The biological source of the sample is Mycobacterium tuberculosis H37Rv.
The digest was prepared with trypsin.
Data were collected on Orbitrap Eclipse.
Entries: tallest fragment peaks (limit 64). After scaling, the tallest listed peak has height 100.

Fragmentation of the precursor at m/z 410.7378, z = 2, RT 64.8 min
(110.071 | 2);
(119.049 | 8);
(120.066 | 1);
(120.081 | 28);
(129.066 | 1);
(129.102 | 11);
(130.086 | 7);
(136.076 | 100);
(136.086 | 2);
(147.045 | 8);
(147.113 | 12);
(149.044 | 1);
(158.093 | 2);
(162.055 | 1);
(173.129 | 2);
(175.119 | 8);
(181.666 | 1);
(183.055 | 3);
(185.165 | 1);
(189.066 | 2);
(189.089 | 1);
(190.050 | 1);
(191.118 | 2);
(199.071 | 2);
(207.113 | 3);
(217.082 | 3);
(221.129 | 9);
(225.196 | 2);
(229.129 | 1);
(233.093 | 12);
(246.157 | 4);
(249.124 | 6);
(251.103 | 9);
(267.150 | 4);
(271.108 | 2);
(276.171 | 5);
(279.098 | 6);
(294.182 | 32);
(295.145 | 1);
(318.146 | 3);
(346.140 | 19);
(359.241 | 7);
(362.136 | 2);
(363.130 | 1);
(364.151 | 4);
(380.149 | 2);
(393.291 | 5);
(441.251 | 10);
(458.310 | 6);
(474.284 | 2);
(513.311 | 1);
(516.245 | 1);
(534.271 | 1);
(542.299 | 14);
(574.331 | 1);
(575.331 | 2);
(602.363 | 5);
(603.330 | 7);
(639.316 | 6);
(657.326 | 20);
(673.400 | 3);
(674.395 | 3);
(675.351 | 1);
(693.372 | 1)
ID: FAGGLSLR
Conf.: tentative, 55%
Lower-ranked matches: other (tentative, 45%)
Assignments:
imm. F 120.081
y1 175.119
y6 602.363
y7 673.400
a2 191.118
y1-NH3 158.093